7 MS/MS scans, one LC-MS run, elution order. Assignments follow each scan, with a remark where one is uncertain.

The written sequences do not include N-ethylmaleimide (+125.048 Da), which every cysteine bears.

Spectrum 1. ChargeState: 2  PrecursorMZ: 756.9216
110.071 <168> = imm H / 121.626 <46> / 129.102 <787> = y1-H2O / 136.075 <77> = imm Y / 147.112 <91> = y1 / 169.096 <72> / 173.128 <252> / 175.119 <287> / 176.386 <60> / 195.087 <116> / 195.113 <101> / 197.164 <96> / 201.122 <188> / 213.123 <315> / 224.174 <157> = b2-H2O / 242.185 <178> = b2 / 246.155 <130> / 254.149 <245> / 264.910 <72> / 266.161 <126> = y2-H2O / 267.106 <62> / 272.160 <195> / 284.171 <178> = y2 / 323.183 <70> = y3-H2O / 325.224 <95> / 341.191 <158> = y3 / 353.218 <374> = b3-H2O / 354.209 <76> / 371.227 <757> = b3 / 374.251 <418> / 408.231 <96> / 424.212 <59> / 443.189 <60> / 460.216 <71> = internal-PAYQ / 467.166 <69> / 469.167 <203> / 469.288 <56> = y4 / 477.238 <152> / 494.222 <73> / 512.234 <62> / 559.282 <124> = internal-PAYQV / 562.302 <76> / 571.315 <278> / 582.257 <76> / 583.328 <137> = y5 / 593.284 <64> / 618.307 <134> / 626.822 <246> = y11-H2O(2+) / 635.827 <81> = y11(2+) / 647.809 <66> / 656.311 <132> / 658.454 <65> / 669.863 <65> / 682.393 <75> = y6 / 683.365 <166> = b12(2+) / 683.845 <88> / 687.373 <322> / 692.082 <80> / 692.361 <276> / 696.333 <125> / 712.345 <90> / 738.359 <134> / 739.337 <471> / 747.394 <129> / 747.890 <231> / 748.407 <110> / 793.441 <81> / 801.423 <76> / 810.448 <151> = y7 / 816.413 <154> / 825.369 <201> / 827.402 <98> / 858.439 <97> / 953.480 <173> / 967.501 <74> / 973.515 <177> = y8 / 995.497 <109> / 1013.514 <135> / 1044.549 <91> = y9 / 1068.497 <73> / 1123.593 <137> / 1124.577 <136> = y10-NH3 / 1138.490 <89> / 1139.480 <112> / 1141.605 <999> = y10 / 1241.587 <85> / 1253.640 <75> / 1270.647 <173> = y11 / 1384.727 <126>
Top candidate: KLEPAYQVNKGHK as its M+1 isotope
Match confidence: 99%
Other candidates: none close
Modified residues: none; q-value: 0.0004; Protein: Myosin-binding protein C, cardiac-type (Mybpc3, P56741); Protein's organism: Rattus norvegicus

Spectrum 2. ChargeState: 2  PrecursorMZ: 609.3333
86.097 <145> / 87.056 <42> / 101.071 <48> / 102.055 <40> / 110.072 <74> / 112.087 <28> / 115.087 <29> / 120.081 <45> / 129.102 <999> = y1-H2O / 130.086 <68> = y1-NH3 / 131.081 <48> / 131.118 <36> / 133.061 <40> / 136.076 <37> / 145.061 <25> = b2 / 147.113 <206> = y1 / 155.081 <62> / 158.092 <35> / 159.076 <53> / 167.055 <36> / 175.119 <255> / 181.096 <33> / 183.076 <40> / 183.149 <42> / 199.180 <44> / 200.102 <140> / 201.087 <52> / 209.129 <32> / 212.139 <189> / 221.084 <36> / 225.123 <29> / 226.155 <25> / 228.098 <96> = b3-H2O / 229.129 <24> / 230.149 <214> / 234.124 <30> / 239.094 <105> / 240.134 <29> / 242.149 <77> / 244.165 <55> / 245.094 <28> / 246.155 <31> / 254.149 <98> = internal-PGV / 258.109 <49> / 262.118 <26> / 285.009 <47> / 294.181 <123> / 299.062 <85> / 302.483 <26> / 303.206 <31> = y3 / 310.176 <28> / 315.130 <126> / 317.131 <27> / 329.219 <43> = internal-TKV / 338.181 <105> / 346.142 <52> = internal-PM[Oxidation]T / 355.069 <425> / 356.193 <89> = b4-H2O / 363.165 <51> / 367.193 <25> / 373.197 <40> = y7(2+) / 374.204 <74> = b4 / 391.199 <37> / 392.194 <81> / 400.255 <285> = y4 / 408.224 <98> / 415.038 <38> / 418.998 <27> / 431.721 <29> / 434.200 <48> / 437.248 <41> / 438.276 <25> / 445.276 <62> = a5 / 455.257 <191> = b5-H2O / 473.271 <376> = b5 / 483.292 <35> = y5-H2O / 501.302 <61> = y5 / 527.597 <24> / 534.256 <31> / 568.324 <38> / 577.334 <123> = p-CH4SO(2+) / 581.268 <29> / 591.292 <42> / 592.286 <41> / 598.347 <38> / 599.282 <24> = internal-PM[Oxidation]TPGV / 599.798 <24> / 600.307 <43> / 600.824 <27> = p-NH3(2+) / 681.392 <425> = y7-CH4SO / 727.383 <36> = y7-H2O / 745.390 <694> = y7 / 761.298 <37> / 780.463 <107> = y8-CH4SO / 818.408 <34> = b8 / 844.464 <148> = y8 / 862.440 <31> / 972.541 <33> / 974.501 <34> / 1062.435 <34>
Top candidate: GSTKVPM[Oxidation]TPGVK
Match confidence: 99%
Other candidates: none close
Modified residues: oxidation on M7; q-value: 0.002

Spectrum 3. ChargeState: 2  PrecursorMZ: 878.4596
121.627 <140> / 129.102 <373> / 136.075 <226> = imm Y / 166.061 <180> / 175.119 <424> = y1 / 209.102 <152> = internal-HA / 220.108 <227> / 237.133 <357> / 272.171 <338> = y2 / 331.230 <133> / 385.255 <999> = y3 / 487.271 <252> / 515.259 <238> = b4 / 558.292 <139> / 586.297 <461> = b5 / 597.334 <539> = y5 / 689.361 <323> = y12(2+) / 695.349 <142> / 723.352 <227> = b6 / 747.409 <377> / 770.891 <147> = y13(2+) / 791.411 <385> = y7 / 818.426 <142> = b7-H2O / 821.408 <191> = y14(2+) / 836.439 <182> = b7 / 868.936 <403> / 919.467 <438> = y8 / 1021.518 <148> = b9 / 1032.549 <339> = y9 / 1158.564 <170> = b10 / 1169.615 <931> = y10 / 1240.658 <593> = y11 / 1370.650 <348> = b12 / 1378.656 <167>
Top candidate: LTYHAHLQGHPDLPR as its M+1 isotope
Match confidence: 99%
Other candidates: none close
Modified residues: none; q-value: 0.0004; Protein: Sarcoglycan, alpha (Sgca, A0ABK0LH10); Protein's organism: Rattus norvegicus

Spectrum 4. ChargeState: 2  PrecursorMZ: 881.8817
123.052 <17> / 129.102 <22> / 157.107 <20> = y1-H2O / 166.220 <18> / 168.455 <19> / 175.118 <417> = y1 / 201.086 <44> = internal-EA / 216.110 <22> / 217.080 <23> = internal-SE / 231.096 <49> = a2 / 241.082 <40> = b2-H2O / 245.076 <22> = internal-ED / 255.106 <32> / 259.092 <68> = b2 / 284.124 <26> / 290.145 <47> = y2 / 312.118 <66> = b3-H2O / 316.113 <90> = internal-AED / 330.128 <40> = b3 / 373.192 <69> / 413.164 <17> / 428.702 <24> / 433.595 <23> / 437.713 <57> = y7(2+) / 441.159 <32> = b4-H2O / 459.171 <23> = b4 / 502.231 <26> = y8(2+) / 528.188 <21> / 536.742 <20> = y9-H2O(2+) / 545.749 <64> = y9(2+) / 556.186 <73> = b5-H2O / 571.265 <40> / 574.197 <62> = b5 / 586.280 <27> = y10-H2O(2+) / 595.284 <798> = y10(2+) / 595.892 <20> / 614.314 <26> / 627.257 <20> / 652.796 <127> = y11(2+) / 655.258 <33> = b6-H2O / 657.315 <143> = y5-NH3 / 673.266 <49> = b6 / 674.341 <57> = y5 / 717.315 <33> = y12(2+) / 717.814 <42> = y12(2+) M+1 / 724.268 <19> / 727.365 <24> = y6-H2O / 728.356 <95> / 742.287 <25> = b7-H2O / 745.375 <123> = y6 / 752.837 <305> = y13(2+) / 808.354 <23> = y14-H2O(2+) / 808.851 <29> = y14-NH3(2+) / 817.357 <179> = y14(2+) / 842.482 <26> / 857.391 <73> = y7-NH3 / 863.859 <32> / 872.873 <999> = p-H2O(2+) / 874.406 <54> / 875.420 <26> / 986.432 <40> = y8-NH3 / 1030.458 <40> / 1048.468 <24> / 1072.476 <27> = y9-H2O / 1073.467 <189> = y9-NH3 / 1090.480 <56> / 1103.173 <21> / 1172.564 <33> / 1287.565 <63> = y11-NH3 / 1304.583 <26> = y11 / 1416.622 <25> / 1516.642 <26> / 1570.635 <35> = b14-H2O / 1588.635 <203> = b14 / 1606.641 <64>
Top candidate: EEAEDVSEEAPMRDR
Match confidence: 99%
Other candidates: none close
Modified residues: none; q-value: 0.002

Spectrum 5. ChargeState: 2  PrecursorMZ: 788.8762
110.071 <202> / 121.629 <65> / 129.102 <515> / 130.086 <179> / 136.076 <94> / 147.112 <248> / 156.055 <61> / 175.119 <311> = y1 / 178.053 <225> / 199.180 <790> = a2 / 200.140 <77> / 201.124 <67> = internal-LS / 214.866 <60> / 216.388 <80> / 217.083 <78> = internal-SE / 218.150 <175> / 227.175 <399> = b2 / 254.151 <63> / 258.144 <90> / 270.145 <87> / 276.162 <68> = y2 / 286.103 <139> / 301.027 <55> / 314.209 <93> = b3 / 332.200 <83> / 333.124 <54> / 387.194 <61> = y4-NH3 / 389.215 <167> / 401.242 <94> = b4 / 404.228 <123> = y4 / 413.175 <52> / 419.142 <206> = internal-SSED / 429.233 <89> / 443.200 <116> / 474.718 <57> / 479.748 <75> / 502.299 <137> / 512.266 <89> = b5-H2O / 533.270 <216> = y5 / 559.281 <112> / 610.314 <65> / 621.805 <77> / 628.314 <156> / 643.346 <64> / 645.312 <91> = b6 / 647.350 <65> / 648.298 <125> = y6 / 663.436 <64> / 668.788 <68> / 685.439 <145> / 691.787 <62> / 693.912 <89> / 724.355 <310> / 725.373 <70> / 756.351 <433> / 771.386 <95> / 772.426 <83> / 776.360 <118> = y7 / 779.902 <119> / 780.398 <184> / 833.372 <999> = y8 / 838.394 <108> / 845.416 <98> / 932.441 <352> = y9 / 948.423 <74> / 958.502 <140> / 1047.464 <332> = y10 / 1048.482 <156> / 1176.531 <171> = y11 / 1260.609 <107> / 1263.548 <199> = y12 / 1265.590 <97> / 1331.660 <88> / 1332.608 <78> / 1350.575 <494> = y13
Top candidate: LLSSEDVGQDEGATR
Match confidence: 75%
Other candidates: none close

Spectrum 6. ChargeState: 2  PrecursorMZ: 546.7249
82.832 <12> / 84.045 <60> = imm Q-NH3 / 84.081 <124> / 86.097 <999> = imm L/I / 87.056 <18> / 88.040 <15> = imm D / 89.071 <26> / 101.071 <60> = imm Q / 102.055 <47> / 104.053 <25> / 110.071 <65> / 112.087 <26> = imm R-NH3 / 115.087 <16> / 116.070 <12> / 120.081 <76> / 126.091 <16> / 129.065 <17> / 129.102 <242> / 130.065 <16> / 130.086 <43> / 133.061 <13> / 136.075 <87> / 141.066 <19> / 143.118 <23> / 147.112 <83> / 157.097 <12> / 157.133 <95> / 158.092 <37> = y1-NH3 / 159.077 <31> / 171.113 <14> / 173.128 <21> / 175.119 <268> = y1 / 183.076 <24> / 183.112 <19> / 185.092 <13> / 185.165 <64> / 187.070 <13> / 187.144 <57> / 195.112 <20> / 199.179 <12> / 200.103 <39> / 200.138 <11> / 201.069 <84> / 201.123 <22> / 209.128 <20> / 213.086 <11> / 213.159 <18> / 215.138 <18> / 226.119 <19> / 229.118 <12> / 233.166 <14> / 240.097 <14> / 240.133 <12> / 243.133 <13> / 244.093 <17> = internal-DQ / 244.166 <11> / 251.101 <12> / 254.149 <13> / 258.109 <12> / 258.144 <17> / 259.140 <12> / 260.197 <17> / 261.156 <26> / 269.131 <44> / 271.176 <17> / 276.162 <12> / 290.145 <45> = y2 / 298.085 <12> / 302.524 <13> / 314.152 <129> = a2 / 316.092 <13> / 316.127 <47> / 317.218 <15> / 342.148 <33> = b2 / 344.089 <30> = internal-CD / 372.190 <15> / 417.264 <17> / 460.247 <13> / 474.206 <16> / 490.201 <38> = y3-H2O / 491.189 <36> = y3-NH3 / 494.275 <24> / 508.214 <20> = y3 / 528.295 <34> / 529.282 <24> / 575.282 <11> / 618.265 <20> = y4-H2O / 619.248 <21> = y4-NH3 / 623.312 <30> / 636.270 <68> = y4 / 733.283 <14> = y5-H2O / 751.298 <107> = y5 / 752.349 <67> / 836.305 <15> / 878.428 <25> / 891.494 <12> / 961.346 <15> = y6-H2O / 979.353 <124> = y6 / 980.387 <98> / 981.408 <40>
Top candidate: ICDQW[Dioxidation]DR
Match confidence: 90%
Other candidates: none close
Modified residues: dioxidation on W5; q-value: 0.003; Protein: Actinin alpha 2 (Actn2, A0A8I6ARF4); Protein's organism: Rattus norvegicus

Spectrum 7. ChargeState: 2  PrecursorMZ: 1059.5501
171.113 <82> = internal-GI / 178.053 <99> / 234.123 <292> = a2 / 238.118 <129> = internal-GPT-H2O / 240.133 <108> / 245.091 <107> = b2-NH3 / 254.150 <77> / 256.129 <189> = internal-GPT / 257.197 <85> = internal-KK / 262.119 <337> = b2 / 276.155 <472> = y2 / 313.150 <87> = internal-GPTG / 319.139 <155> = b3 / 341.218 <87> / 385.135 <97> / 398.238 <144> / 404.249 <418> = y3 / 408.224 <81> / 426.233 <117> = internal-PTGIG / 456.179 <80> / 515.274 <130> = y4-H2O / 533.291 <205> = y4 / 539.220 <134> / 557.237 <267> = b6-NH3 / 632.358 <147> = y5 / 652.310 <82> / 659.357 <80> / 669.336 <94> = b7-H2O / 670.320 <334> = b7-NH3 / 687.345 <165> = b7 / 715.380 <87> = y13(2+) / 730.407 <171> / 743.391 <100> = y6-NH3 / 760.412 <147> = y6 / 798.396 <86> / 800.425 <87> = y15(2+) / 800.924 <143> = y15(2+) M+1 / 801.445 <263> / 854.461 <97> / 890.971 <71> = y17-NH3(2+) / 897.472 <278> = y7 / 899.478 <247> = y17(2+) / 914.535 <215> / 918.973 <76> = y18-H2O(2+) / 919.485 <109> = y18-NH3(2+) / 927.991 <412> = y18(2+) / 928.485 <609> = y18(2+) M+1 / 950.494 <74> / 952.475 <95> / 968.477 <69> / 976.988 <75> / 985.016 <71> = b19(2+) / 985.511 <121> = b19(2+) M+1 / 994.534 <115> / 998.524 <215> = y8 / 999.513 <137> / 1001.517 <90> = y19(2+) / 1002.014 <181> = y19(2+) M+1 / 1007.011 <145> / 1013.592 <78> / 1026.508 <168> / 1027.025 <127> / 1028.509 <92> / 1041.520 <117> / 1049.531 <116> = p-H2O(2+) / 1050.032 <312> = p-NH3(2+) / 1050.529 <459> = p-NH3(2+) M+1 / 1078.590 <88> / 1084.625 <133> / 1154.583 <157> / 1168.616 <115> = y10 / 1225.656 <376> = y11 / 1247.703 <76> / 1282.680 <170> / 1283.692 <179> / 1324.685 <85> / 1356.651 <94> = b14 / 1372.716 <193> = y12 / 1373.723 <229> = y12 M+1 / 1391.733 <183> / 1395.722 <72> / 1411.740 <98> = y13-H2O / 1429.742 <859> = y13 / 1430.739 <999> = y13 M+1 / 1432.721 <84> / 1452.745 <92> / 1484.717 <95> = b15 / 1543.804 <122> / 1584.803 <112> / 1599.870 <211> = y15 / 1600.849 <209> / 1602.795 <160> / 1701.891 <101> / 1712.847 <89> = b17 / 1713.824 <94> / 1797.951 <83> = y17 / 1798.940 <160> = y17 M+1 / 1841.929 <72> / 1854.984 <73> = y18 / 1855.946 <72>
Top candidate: NFGPTGIGFGGLTHQVEKKE as its M+2 isotope
Match confidence: 99%
Other candidates: none close
Modified residues: none; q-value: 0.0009; Protein: Cysteine and glycine-rich protein 3 (Csrp3, P50463); Protein's organism: Rattus norvegicus

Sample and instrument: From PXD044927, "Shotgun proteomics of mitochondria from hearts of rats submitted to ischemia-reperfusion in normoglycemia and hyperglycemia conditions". The sample was prepared from Rattus norvegicus. Recorded for this sample: material: cardiac mitochondria; treatment: ex vivo ischemia-reperfusion; medium: hyperglycemic Krebs-Henseleit buffer. The proteins were cleaved with trypsin. Spectra from Q Exactive HF.